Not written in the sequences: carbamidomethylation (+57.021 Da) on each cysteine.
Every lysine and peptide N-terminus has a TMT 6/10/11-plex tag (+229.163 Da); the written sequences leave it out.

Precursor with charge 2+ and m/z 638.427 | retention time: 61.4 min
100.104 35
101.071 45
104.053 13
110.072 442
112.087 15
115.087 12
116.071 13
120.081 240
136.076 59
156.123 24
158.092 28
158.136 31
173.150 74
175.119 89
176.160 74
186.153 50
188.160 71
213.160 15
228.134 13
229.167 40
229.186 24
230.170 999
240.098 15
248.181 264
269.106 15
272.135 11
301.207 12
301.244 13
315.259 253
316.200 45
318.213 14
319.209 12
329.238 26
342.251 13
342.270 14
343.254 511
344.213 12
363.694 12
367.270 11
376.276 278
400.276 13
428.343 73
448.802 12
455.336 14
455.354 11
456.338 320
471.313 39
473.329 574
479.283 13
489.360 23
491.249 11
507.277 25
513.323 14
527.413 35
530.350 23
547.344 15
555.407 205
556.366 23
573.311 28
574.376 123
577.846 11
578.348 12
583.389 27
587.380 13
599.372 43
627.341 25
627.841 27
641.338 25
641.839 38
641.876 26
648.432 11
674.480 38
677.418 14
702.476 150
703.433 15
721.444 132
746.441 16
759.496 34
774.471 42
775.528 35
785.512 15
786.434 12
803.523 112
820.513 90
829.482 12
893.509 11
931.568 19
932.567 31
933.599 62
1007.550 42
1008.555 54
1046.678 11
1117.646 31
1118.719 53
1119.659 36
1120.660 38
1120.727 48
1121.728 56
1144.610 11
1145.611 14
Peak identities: 376.276 y(1) | 473.329 y(2) | 574.376 y(3) | 721.444 y(4) | 820.513 y(5) | 933.599 y(6) | 343.254 b(1) | 456.338 b(2) | 555.407 b(3) | 702.476 b(4) | 803.523 b(5) | 556.366 y(3)-H2O | 703.433 y(4)-H2O | 785.512 b(5)-H2O | 315.259 a(1) | 428.343 a(2) | 527.413 a(3) | 674.480 a(4) | 775.528 a(5) | 213.160 internal IV | 120.081 imm. F | 230.170 intact tag
Call: LIVFTPK [0.99]
PTMs: only the fixed ones
Chemical formula: C57[13C]8H108N10[15N]2O13
Explained intensity: 61%
Neutral mass: 1274.839 Da
Order taken from the database: none

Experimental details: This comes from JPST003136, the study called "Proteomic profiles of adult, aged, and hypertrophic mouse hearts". The sample material stems from Mus musculus. Sample details: strain: C57BL/6J; material: heart left ventricle. Digestion protease: trypsin. Precursors were fragmented using HCD; instrument: Q Exactive.